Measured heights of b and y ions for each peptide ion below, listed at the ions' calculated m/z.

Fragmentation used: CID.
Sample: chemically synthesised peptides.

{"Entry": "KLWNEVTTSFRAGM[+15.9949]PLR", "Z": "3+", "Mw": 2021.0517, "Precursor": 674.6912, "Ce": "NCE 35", "peakList": [[193.132, 1, "y3++"], [242.186, 2, "b2+"], [288.203, 8, "y2+"], [295.160, 1, "y5++"], [336.179, 1, "b5++"], [385.256, 6, "y3+"], [428.266, 4, "b3+"], [436.237, 1, "b7++"], [482.263, 3, "y8++"], [530.277, 2, "b9++"], [532.291, 3, "y4+"], [542.309, 5, "b4+"], [576.303, 3, "y10++"], [589.313, 8, "y5+"], [626.827, 19, "y11++"], [660.350, 18, "y6+"], [676.361, 1, "y12++"], [717.380, 6, "b12++"], [740.882, 8, "y13++"], [770.420, 5, "b6+"], [797.904, 14, "y14++"], [816.451, 2, "y7+"], [819.409, 8, "b14++"], [867.935, 3, "b15++"], [871.467, 5, "b7+"], [890.944, 100, "y15++"], [924.477, 5, "b16++"], [947.486, 65, "y16++"], [963.519, 2, "y8+"], [972.515, 1, "b8+"], [1050.551, 1, "y9+"], [1059.547, 1, "b9+"], [1151.599, 1, "y10+"], [1206.615, 1, "b10+"], [1490.775, 1, "b13+"]]}

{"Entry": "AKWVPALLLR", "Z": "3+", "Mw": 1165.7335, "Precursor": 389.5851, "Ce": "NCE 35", "peakList": [[175.119, 6, "y1+"], [193.613, 1, "b3++"], [200.139, 3, "b2+"], [201.147, 16, "y3++"], [243.147, 2, "b4++"], [257.689, 42, "y4++"], [288.203, 58, "y2+"], [291.674, 17, "b5++"], [293.208, 1, "y5++"], [327.192, 45, "b6++"], [341.734, 73, "y6++"], [383.734, 30, "b7++"], [386.219, 1, "b3+"], [401.287, 100, "y3+"], [440.276, 42, "b8++"], [484.308, 4, "y8++"], [485.287, 30, "b4+"], [496.818, 6, "b9++"], [514.371, 52, "y4+"], [548.355, 2, "y9++"], [582.340, 1, "b5+"], [585.408, 13, "y5+"], [653.377, 32, "b6+"], [682.461, 5, "y6+"], [766.461, 11, "b7+"], [781.529, 1, "y7+"], [879.545, 1, "b8+"]]}

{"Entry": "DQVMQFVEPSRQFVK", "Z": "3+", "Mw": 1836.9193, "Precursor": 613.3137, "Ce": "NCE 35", "peakList": [[197.128, 1, "y3++"], [244.093, 17, "b2+"], [246.181, 1, "y2+"], [261.158, 1, "y4++"], [339.208, 1, "y5++"], [343.161, 7, "b3+"], [393.250, 1, "y3+"], [431.251, 4, "y7++"], [474.202, 42, "b4+"], [495.772, 10, "y8++"], [521.308, 3, "y4+"], [545.306, 4, "y9++"], [602.260, 26, "b5+"], [618.840, 1, "y10++"], [659.316, 1, "b11++"], [677.409, 1, "y5+"], [682.870, 19, "y11++"], [723.346, 1, "b12++"], [748.390, 79, "y12++"], [749.329, 9, "b6+"], [797.924, 100, "y13++"], [846.414, 1, "b14++"], [848.397, 2, "b7+"], [861.494, 1, "y7+"], [977.440, 1, "b8+"], [990.537, 1, "y8+"]]}